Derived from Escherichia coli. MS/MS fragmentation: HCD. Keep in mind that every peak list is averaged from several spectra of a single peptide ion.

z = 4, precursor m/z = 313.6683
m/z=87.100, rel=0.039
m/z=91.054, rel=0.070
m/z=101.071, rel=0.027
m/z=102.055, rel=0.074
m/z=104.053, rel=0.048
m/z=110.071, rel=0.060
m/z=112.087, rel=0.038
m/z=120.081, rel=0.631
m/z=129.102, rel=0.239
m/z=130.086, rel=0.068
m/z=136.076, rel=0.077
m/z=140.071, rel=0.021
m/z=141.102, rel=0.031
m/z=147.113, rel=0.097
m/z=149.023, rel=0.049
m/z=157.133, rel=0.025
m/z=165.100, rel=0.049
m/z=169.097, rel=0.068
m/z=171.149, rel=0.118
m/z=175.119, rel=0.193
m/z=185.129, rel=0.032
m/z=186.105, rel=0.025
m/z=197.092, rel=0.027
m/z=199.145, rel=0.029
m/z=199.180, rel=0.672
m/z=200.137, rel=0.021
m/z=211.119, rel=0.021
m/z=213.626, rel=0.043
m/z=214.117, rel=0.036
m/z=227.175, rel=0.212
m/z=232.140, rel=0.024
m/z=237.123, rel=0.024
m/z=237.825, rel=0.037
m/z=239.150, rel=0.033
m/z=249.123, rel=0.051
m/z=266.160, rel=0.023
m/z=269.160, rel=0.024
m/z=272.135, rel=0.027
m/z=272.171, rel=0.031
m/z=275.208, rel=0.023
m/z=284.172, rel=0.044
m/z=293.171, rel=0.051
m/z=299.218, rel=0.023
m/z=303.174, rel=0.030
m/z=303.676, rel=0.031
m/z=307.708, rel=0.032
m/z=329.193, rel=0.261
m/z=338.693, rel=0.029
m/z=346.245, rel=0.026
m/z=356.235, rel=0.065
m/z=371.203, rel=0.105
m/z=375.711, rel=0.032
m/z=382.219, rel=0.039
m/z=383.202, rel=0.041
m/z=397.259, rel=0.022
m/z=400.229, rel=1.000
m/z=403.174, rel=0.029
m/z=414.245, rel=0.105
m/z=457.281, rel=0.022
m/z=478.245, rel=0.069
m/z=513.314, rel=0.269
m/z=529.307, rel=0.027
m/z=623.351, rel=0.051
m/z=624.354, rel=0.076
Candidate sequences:
1. VRDMFEQAKK (prob. 0.99)
Calculated monoisotopic mass: 1250.6441 Da
Backbone bonds with an ion: 5 of 9
Source protein: ATP-dependent zinc metalloprotease FtsH (ftsH, P0AAI3)
Residues: 233-242
Species: Escherichia coli
Residues the ladder does not order: V1-D3, F5-Q7
Fragment assignments: y1 147.113, y2 275.208, y3 346.245, y6++ 375.711, b3 371.203, b3++ 186.105, y1-H2O 129.102, y1-NH3 130.086, y4-NH3 457.281, y5-H2O++ 293.171, b2-NH3 239.150, b2-NH3++ 120.081, Imm-Q 101.071, Imm-E 102.055, Imm-M 104.053, Imm-R-NH3 112.087